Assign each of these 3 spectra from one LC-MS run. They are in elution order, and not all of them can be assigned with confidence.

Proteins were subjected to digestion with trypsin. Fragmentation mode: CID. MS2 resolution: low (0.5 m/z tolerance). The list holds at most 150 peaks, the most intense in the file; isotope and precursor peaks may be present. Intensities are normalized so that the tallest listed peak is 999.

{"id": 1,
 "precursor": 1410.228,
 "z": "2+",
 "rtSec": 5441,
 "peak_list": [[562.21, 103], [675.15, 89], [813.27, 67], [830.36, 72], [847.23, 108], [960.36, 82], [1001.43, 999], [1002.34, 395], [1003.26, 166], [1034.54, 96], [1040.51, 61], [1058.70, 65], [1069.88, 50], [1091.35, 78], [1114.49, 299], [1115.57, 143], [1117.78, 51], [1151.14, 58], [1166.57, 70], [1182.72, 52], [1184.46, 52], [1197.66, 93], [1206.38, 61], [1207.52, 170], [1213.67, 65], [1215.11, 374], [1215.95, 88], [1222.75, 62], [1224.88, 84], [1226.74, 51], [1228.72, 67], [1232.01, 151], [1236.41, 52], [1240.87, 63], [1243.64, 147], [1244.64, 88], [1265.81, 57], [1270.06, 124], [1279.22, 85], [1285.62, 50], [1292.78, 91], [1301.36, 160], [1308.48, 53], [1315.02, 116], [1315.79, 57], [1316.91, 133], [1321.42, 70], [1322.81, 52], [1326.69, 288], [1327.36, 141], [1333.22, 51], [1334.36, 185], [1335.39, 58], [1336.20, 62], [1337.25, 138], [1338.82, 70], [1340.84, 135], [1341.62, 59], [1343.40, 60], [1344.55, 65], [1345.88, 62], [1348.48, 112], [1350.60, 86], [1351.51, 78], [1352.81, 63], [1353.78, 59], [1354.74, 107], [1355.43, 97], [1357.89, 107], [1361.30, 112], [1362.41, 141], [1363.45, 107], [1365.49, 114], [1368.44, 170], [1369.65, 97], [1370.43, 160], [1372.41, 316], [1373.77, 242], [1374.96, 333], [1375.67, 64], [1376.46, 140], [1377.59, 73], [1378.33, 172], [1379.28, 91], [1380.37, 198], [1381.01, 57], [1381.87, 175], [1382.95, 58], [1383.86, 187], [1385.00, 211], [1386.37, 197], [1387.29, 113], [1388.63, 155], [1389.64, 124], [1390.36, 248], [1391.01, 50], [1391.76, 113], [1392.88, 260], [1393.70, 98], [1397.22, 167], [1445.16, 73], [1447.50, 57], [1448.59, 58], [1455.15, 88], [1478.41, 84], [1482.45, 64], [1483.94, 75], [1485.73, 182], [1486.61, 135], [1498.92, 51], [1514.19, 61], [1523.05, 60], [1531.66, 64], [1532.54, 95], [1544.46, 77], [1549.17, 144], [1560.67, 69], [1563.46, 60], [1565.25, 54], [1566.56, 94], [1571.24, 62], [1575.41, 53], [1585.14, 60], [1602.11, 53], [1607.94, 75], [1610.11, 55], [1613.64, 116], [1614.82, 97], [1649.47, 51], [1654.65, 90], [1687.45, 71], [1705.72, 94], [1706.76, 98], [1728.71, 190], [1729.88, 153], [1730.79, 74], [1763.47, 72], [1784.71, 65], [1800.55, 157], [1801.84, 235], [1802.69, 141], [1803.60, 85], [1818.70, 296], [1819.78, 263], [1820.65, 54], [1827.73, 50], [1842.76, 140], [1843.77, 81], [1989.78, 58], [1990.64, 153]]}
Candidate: NLEVLNFFNNQ(deam)IEELPTQISSLQK (tentative, 60%) or NLEVLNFFNN(deam)QIEELPTQISSLQK (doubtful, 35%)
These differ only in where the modification sits.
What each peak is (best match): y5 at 562.21, y6 at 675.15, b7-NH3 at 813.27, b7 at 830.36, b8-NH3 at 960.36, y9 at 1001.43, y9 iso1 at 1002.34, b9 at 1091.35, y10 at 1114.49, y10 iso1 at 1115.57, y21++ at 1232.01, y11 at 1243.64, y11 iso1 at 1244.64, b11 at 1334.36, b11 iso1 at 1335.39, y12 at 1372.41, b12 at 1447.50, b12 iso1 at 1448.59, y13 at 1485.73, y13 iso1 at 1486.61, b14 at 1705.72, b14 iso1 at 1706.76, y15 at 1728.71, y15 iso1 at 1729.88, b15 at 1818.70, b15 iso1 at 1819.78, y16 at 1842.76, y16 iso1 at 1843.77, y17 at 1989.78

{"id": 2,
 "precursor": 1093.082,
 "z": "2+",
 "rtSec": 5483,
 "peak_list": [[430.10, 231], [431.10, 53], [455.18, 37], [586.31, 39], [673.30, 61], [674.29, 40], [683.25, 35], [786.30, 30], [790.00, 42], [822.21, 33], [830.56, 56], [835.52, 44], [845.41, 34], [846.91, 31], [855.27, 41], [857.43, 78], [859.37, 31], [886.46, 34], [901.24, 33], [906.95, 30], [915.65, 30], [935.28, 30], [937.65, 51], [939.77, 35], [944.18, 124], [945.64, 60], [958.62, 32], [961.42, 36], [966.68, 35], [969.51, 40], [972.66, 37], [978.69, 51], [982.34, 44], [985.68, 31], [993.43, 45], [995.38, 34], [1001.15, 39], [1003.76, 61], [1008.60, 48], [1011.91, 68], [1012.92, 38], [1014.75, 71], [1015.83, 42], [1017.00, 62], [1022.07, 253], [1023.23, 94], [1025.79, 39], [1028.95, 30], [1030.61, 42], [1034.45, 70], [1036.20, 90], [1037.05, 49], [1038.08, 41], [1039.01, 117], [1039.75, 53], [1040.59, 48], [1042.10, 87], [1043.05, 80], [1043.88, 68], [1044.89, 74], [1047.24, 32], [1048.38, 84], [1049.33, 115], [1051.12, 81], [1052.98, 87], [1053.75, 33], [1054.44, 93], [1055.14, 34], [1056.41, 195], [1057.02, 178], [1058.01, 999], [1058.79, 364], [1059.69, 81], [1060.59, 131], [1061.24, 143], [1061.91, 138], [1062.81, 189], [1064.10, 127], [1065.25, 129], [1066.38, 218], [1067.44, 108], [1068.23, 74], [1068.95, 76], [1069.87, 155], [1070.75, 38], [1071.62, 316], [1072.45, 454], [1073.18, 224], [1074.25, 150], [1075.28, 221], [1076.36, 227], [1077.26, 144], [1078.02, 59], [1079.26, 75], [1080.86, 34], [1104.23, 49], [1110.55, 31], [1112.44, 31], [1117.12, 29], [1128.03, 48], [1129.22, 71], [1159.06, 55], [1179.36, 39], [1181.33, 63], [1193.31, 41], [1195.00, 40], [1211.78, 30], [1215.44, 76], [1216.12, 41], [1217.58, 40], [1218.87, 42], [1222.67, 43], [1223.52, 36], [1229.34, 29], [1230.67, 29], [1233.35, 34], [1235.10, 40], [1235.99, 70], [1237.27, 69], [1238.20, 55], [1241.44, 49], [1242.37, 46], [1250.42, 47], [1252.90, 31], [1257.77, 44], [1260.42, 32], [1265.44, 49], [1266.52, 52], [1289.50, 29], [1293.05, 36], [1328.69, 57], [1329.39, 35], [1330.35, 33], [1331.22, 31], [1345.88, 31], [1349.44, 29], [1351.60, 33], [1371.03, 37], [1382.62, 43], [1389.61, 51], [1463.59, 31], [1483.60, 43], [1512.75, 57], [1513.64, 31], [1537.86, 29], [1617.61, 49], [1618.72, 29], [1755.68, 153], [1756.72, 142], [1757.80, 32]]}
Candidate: (cam)-IGNILDLC(cam)TALSALSGVPADK (doubtful, 30%)
What each peak is: y4 at 430.10, y4 iso1 at 431.10, b4 at 455.18, y6 at 586.31, y7 at 673.30, b6 at 683.25, y8 at 786.30, y9 at 857.43, y10 at 944.18, b11 at 1241.44, b11 iso1 at 1242.37, b12 at 1328.69, b13-NH3 at 1382.62, y14 at 1389.61, b14 at 1512.75, b14 iso1 at 1513.64, y16 at 1617.61, y16 iso1 at 1618.72, b17 at 1755.68, b17 iso1 at 1756.72

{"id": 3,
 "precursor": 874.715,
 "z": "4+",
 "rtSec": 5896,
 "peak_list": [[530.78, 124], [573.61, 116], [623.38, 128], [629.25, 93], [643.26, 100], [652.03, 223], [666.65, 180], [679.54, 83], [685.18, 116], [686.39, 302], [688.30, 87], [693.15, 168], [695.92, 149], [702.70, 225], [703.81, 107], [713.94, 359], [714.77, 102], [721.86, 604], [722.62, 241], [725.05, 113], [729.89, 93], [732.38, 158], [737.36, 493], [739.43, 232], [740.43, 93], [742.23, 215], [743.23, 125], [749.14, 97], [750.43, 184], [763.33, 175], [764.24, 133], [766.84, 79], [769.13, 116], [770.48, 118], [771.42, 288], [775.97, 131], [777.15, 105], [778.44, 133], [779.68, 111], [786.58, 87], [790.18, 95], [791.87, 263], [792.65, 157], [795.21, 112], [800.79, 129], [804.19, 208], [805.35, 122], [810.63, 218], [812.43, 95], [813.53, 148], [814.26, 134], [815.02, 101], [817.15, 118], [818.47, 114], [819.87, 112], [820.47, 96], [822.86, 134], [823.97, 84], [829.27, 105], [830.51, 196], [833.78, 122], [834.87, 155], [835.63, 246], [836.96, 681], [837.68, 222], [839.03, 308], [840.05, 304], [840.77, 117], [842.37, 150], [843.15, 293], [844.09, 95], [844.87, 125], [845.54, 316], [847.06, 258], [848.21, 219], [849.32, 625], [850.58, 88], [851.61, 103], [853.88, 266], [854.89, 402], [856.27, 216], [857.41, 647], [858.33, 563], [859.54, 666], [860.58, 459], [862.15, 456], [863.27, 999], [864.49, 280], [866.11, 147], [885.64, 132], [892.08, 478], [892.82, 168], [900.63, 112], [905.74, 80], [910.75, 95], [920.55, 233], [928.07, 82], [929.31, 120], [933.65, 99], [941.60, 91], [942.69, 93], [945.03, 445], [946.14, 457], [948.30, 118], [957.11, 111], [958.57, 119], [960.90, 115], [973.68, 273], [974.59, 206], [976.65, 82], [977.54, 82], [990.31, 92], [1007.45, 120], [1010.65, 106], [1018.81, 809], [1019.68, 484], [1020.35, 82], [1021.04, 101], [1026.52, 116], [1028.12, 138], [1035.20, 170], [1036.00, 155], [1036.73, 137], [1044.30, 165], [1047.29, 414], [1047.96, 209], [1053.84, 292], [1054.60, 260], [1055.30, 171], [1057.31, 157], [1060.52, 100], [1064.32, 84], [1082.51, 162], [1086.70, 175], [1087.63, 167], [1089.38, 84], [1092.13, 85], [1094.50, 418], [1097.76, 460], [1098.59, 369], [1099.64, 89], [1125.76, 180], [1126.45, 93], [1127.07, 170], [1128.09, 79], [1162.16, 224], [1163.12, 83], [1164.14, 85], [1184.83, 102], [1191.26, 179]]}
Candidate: unassigned